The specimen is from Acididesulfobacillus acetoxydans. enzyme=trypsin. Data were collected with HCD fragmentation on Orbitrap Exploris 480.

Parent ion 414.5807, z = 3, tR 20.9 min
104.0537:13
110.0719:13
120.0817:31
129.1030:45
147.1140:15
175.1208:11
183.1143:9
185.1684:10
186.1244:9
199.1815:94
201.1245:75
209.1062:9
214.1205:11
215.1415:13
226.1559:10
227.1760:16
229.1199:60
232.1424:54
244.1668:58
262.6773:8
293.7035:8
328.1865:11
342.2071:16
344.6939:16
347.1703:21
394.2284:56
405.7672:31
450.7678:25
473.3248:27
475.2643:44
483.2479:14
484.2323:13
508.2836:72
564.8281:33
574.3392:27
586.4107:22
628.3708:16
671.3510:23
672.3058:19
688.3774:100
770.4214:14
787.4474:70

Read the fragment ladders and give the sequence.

Precursor m/z 414.5807, charge 3+, neutral mass 1240.720 Da.

y series read C-terminus first; origin at water plus a proton (19.018):
y1 175.1208: +156.1030 = R
y2 232.1424: +57.0216 = G
y3 347.1703: +115.0279 = D
y4 475.2643: +128.0940 = K
y5 574.3392: +99.0749 = V
y6 688.3774: +114.0382 = N
y7 787.4474: +99.0700 = V
The whole peptide (MH+) lies 454.28 above the last y ion, matching a gap (residues unknown)

Starting from a proton (1.007), the b series reads from the N-terminus:
b2 227.1760: +226.1687 = a mass that would fit L/I + L/I
b3 342.2071: +115.0311 = D

b 342.2071 plus y 787.4474 differs from the neutral mass plus two protons by 113.08 = L/I

These singly charged ions give only part of the sequence: <gap 226.1687>DLVNVKDGR. Read L as L or I.

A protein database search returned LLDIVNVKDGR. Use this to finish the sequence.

226.1687 Da is LL, whose residues add up to 226.168.
The peptide's calculated mass is 1240.714 Da.

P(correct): 99%
Peak labels:
  175.1208 y1
  186.1244 VN-CO internal
  199.1815 a2
  201.1245 LD-CO internal
  214.1205 VN internal
  227.1760 b2
  229.1199 LD internal
  232.1424 y2
  342.2071 b3
  344.6939 y6^2
  347.1703 y3
  394.2284 y7^2
  450.7678 y8^2
  475.2643 y4
  508.2836 y9^2
  564.8281 y10^2
  574.3392 y5
  671.3510 y6-NH3
  688.3774 y6
  770.4214 y7-NH3
  787.4474 y7